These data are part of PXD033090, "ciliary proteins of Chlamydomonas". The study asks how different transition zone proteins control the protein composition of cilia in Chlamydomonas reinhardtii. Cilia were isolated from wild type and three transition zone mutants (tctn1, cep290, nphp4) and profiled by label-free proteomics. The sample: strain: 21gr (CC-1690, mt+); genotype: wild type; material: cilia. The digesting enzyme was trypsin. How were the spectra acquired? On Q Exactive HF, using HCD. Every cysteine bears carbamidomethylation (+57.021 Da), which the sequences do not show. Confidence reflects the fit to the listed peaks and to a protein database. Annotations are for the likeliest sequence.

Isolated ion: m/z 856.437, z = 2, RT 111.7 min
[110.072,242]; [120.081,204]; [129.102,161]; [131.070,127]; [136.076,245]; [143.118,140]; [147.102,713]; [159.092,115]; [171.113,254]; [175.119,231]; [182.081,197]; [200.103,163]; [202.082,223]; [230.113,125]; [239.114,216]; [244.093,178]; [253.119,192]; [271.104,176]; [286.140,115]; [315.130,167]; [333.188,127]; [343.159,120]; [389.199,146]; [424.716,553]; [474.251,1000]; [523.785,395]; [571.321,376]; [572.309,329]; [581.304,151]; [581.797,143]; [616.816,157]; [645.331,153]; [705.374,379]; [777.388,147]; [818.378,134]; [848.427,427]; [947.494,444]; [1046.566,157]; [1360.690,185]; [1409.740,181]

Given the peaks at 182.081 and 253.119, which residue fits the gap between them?
The difference is 71.038, which corresponds to alanine (A), residue mass 71.037.

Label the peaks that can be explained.
110.072	imm(H)
136.076	imm(Y)
143.118	AV-CO internal
171.113	AV internal
182.081	y1
200.103	AQ internal
239.114	b2
244.093	DAG internal
253.119	y2
286.140	VDA internal
315.130	DAGA internal
343.159	VDAG internal
424.716	b8(2+)
474.251	b9(2+)
523.785	b10(2+)
581.304	b11(2+)
616.816	b12(2+)
645.331	b13(2+)
777.388	b7
848.427	b8
947.494	b9
1046.566	b10
1360.690	b14

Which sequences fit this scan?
{"HTPELAQAVVDAGAVAY": "firm"}

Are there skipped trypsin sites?
Missed cleavages: none.

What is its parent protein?
PF16 (PF16, Q39587), residues 197 to 213; the same sequence is also encoded elsewhere (other genes: 1).

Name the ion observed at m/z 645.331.
The peak at m/z 645.331 is assigned to b13(2+), which represents the first 13 residues (HTPELAQAVVDAG), charge 2+.

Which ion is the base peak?
m/z 474.251 is identified as b9(2+), representing the first 9 residues (HTPELAQAV), charge 2+.